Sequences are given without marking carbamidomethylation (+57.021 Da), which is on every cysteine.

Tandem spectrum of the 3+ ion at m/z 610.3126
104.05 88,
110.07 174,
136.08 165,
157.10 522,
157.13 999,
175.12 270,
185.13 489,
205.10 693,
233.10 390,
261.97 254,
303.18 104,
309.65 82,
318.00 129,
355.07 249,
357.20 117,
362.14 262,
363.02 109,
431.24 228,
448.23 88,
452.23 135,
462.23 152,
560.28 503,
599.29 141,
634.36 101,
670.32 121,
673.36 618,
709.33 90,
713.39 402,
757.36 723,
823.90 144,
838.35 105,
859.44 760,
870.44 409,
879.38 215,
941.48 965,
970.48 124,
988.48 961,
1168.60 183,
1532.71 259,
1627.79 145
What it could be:
1. AILDTM[+15.9949]NIAISAHSAER	99%
PTMs: oxidation on M6 | Chemical formula: C76H129N23O27S | Calculated mass: 1827.9149 Da | Precursor error: +0.6 ppm | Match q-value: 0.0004 | Protein: AT14039p (Pykl4, Q9VVH0) | Protein's organism: Drosophila melanogaster | Observed mass: 1827.916 Da | Order taken from the database: A1-I2, L3-M6, N7-I8, S14-E16
Peaks accounted for: 104.05 imm(M), 110.07 imm(H), 157.13 a2, 175.12 y1, 185.13 b2, 462.23 y4, 599.29 y5, 670.32 y6, 757.36 y7, 870.44 y8, 941.48 y9, 1168.60 y11, 1627.79 y15-NH3
Further peaks fit a co-eluting peptide: TMEWIEQQR, charge 2, m/z 610.79; its peaks: 233.10 b2, 303.18 y2, 362.14 b3, 431.24 y3, 560.28 y4, 673.36 y5, 859.44 y6, 988.48 y7

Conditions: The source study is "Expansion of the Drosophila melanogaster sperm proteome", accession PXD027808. The sample is from Drosophila melanogaster. Experimental condition: strain: w1118; material: sperm from seminal vesicles; time: 7 days old; medium: cornmeal medium. Proteolysis was carried out with trypsin. The measurements were made on Q Exactive.